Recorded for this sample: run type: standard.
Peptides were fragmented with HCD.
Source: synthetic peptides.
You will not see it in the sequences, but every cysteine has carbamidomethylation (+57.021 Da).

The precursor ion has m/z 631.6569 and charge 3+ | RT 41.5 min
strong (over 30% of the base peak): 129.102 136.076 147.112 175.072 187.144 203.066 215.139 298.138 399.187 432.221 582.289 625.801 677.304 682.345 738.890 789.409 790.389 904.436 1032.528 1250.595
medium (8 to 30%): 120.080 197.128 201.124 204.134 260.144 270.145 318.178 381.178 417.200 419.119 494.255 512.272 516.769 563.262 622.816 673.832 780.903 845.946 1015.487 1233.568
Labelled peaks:
y1-H2O: 129.102
y1: 147.112
a2: 175.072
IT-CO internal: 187.144
IT-H2O internal: 197.128
SI internal: 201.124
b2: 203.066
y2: 204.134
IT internal: 215.139
MK internal: 260.144
b3-H2O: 298.138
y3: 318.178
b4-H2O: 399.187
b4: 417.200
y4: 432.221
b5-H2O: 512.272
y9^2: 516.769
y5: 563.262
y10^2: 582.289
y11^2: 625.801
y12-NH3^2: 673.832
y6: 677.304
y12^2: 682.345
y13^2: 738.890
y14-NH3^2: 780.903
y14^2: 789.409
y7: 790.389
y15^2: 845.946
y8: 904.436
y9-NH3: 1015.487
y9: 1032.528
y11-NH3: 1233.568
y11: 1250.595
Putative peptide: DSITLISMKNINMNNGK (0.99)
Modified residues: none; Molecular formula: C78H137N23O27S2; Monoisotopic mass: 1891.9496 Da; Mass error: -0.4 ppm; Intensity explained: 89%; Backbone bonds with an ion: 15 of 16; Observed mass: 1891.949 Da